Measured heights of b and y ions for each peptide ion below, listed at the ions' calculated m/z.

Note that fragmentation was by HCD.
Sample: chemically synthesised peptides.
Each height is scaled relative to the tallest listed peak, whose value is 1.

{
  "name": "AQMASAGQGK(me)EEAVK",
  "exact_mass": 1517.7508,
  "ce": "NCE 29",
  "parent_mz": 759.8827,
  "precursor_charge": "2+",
  "mz": [147.113, 200.103, 246.181, 317.218, 331.143, 402.181, 446.261, 489.213, 515.780, 559.296, 560.250, 575.304, 594.815, 601.777, 637.296, 660.335, 686.830, 724.364, 774.436, 902.494, 944.462, 959.516, 1030.553, 1073.504, 1117.585, 1188.622, 1202.547, 1273.584, 1319.662, 1372.653],
  "intensity": [0.38, 1.00, 0.18, 0.18, 0.43, 0.19, 0.06, 0.12, 0.02, 0.16, 0.08, 0.07, 0.25, 0.12, 0.25, 0.81, 0.08, 0.16, 0.23, 0.07, 0.03, 0.57, 0.38, 0.12, 0.72, 0.50, 0.16, 0.26, 0.50, 0.31],
  "ion": ["y1", "b2", "y2", "y3", "b3", "b4", "y4", "b5", "y10^2+", "y11^2+", "b6", "y5", "y12^2+", "b12^2+", "b13^2+", "y13^2+", "b14^2+", "y14^2+", "y7", "y8", "b10", "y9", "y10", "b11", "y11", "y12", "b12", "b13", "y13", "b14"]
}

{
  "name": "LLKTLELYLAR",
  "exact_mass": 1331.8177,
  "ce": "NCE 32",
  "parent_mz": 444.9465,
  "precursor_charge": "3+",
  "mz": [175.119, 180.124, 227.175, 246.156, 261.655, 355.270, 359.240, 439.261, 456.318, 522.303, 553.832, 569.402, 610.374, 635.388, 698.445, 764.430, 811.529, 877.514, 974.592, 978.562],
  "intensity": [0.26, 0.02, 0.05, 0.35, 0.04, 0.03, 0.84, 0.01, 0.06, 1.00, 0.09, 0.05, 0.01, 0.35, 0.24, 0.10, 0.09, 0.10, 0.01, 0.22],
  "ion": ["y1", "y3^2+", "b2", "y2", "y4^2+", "b3", "y3", "y7^2+", "b4", "y4", "y9^2+", "b5", "y10^2+", "y5", "b6", "y6", "b7", "y7", "b8", "y8"]
}

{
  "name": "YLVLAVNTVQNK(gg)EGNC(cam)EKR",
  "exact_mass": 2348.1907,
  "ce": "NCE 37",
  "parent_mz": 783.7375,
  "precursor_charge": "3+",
  "mz": [175.119, 277.155, 303.214, 376.223, 432.257, 592.287, 688.820, 706.330, 738.355, 763.352, 788.878, 845.900, 892.394, 895.434, 930.953, 987.495, 1134.532, 1248.575, 1376.634, 1475.702, 1576.750, 1690.793],
  "intensity": [0.26, 1.00, 0.16, 0.16, 0.07, 0.11, 0.06, 0.06, 0.07, 0.44, 0.05, 0.06, 0.35, 0.06, 0.07, 0.06, 0.23, 0.38, 0.42, 0.15, 0.08, 0.09],
  "ion": ["y1", "b2", "y2", "b3", "y3", "y4", "y10^2+", "y5", "y11^2+", "y6", "y12^2+", "y13^2+", "y7", "y14^2+", "y15^2+", "y16^2+", "y8", "y9", "y10", "y11", "y12", "y13"]
}

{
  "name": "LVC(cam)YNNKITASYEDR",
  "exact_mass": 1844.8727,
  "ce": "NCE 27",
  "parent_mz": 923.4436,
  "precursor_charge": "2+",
  "mz": [175.119, 213.160, 290.146, 373.190, 419.188, 582.252, 650.297, 655.820, 669.284, 737.352, 740.321, 764.340, 817.367, 841.369, 866.902, 892.435, 954.453, 1005.519, 1082.548, 1106.566, 1177.603, 1196.591, 1310.634, 1473.697],
  "intensity": [0.26, 0.05, 0.15, 0.22, 0.07, 0.04, 0.04, 0.04, 0.22, 0.21, 0.23, 0.10, 1.00, 0.74, 0.19, 0.12, 0.47, 0.25, 0.21, 0.04, 0.05, 0.13, 0.13, 0.10],
  "ion": ["y1", "b2", "y2", "b3", "y3", "y4", "b5", "y11^2+", "y5", "y12^2+", "y6", "b6", "y13^2+", "y7", "y14^2+", "b7", "y8", "b8", "y9", "b9", "b10", "y10", "y11", "y12"]
}

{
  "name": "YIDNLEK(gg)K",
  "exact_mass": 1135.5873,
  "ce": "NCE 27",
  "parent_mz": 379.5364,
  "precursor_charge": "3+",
  "mz": [147.113, 195.129, 277.155, 316.192, 373.214, 389.251, 392.182, 430.727, 487.269, 506.225, 518.293, 619.309, 631.377, 745.420, 860.447],
  "intensity": [0.27, 0.02, 0.72, 0.06, 0.04, 1.00, 0.40, 0.09, 0.07, 0.53, 0.78, 0.13, 0.52, 0.25, 0.35],
  "ion": ["y1", "y2^2+", "b2", "y4^2+", "y5^2+", "y2", "b3", "y6^2+", "y7^2+", "b4", "y3", "b5", "y4", "y5", "y6"]
}

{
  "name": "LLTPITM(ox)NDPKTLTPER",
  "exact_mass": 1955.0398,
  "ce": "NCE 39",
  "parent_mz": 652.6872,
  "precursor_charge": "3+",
  "mz": [175.119, 227.175, 304.162, 328.223, 401.214, 422.748, 471.274, 502.262, 528.788, 585.809, 615.346, 659.327, 709.851, 716.394, 766.393, 814.919, 844.489, 941.541, 1056.568, 1170.611, 1317.647, 1418.694],
  "intensity": [0.29, 0.60, 0.01, 0.09, 0.36, 0.08, 0.31, 0.27, 0.01, 0.04, 0.27, 0.04, 0.15, 0.73, 0.04, 0.07, 0.11, 1.00, 0.06, 0.09, 0.01, 0.02],
  "ion": ["y1", "b2", "y2", "b3", "y3", "y7^2+", "y8^2+", "y4", "y9^2+", "y10^2+", "y5", "y11^2+", "y12^2+", "y6", "y13^2+", "y14^2+", "y7", "y8", "y9", "y10", "y11", "y12"]
}

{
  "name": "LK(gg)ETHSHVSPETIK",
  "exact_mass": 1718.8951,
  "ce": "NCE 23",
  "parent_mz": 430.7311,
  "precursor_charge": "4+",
  "mz": [147.113, 178.618, 260.197, 294.174, 316.495, 337.690, 349.517, 356.229, 361.245, 362.193, 378.528, 378.868, 387.224, 410.879, 412.551, 453.893, 455.565, 474.238, 485.272, 487.576, 490.287, 499.269, 523.773, 525.271, 567.289, 567.799, 587.340, 618.323, 674.372, 680.336, 682.844, 730.860, 773.440],
  "intensity": [0.10, 0.01, 0.03, 0.72, 0.04, 0.11, 0.13, 0.02, 0.17, 0.02, 0.93, 0.55, 0.04, 0.05, 0.17, 0.07, 0.04, 0.60, 0.06, 0.03, 0.09, 0.06, 0.24, 0.01, 0.47, 0.30, 1.00, 0.02, 0.21, 0.08, 0.12, 0.09, 0.03],
  "ion": ["y1", "b2^2+", "y2", "y5^2+", "b7^3+", "y6^2+", "b8^3+", "b2", "y3", "b5^2+", "b9^3+", "y10^3+", "y7^2+", "b10^3+", "y11^3+", "b11^3+", "y12^3+", "b7^2+", "b3", "b12^3+", "y4", "y9^2+", "b8^2+", "b13^3+", "b9^2+", "y10^2+", "y5", "y11^2+", "y6", "b11^2+", "y12^2+", "b12^2+", "y7"]
}

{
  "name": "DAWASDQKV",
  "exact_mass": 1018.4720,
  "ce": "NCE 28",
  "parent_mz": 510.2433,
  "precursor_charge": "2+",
  "mz": [118.086, 187.071, 246.181, 373.151, 374.240, 417.211, 444.188, 489.267, 576.299, 647.336, 833.415],
  "intensity": [0.06, 0.16, 0.15, 0.28, 0.11, 0.23, 0.12, 0.07, 0.56, 1.00, 0.31],
  "ion": ["y1", "b2", "y2", "b3", "y3", "y7^2+", "b4", "y4", "y5", "y6", "y7"]
}

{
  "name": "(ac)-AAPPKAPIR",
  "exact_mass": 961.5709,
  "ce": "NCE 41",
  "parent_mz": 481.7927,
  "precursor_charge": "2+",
  "mz": [175.119, 185.092, 282.145, 292.698, 341.224, 385.256, 389.750, 456.293, 578.330, 584.388, 681.441, 778.493, 849.531],
  "intensity": [0.19, 0.05, 0.02, 0.05, 0.39, 0.18, 0.41, 0.35, 0.01, 0.25, 1.00, 0.20, 0.01],
  "ion": ["y1", "b2", "b3", "y5^2+", "y6^2+", "y3", "y7^2+", "y4", "b6", "y5", "y6", "y7", "y8"]
}

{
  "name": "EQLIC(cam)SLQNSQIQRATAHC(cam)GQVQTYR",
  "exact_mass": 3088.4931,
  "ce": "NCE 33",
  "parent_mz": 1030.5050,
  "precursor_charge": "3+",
  "mz": [175.119, 258.108, 338.182, 371.193, 439.230, 484.277, 567.289, 574.767, 666.357, 774.378, 838.408, 851.437, 894.950, 958.979, 1002.495, 1011.468, 1059.516, 1123.546, 1148.527, 1180.088, 1219.564, 1223.604, 1303.619, 1320.611, 1360.161, 1391.648, 1416.703],
  "intensity": [0.17, 1.00, 0.05, 0.51, 0.03, 0.05, 0.06, 0.05, 0.05, 0.06, 0.08, 0.13, 0.06, 0.05, 0.14, 0.17, 0.19, 0.19, 0.10, 0.11, 0.10, 0.25, 0.44, 0.05, 0.16, 0.08, 0.06],
  "ion": ["y1", "b2", "y2", "b3", "y3", "b4", "y4", "y9^2+", "y5", "y13^2+", "y14^2+", "y7", "y15^2+", "y16^2+", "y17^2+", "y8", "y18^2+", "y19^2+", "y9", "y20^2+", "y10", "y21^2+", "y22^2+", "y11", "y23^2+", "y12", "y24^2+"]
}

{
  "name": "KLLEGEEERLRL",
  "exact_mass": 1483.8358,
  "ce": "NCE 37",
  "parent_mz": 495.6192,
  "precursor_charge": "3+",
  "mz": [132.102, 242.186, 279.198, 288.203, 343.719, 401.287, 408.240, 501.272, 557.388, 565.794, 622.336, 670.377, 678.878, 1001.537],
  "intensity": [0.03, 0.02, 0.03, 0.02, 0.07, 0.02, 0.04, 0.17, 0.02, 0.54, 1.00, 0.02, 0.56, 0.01],
  "ion": ["y1", "b2", "y4^2+", "y2", "y5^2+", "y3", "y6^2+", "y8^2+", "y4", "y9^2+", "y10^2+", "b6", "y11^2+", "y8"]
}

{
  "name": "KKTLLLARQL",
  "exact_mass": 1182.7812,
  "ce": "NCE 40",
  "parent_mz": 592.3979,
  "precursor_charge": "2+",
  "mz": [132.102, 257.197, 260.160, 358.245, 416.262, 462.821, 471.329, 487.299, 526.851, 528.350, 584.413, 600.383, 713.467, 826.551, 927.599, 1055.693],
  "intensity": [0.03, 0.27, 0.05, 0.04, 0.08, 0.01, 0.03, 0.27, 0.01, 0.02, 0.02, 0.47, 0.52, 0.45, 1.00, 0.23],
  "ion": ["y1", "b2", "y2", "b3", "y3", "b8^2+", "b4", "y4", "b9^2+", "y9^2+", "b5", "y5", "y6", "y7", "y8", "y9"]
}

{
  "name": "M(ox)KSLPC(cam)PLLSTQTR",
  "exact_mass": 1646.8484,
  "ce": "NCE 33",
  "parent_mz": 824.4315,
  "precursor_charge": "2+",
  "mz": [175.119, 276.138, 363.170, 476.254, 505.273, 538.282, 586.808, 592.305, 643.350, 705.389, 733.337, 750.914, 818.473, 915.526, 1075.556, 1172.609, 1285.693, 1372.725],
  "intensity": [0.02, 0.17, 0.14, 0.10, 0.04, 0.01, 0.05, 0.07, 0.03, 0.04, 0.01, 0.04, 0.02, 0.21, 0.07, 1.00, 0.10, 0.21],
  "ion": ["y1", "b2", "b3", "b4", "y4", "y9^2+", "y10^2+", "y5", "y11^2+", "y6", "b6", "y13^2+", "y7", "y8", "y9", "y10", "y11", "y12"]
}

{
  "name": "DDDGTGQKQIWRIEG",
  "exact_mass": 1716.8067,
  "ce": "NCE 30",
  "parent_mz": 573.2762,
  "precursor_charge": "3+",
  "mz": [231.061, 346.088, 403.110, 409.170, 474.267, 504.157, 515.296, 607.836, 658.359, 660.346, 686.870, 700.831, 744.384, 773.430, 801.897, 901.489, 945.391, 1029.584],
  "intensity": [0.55, 0.15, 0.04, 0.03, 0.16, 0.04, 0.08, 0.34, 0.24, 0.79, 0.65, 0.05, 1.00, 0.39, 0.11, 0.19, 0.12, 0.06],
  "ion": ["b2", "b3", "b4", "b8^2+", "y4", "b5", "y8^2+", "y10^2+", "y11^2+", "y5", "y12^2+", "b12^2+", "y13^2+", "y6", "y14^2+", "y7", "b9", "y8"]
}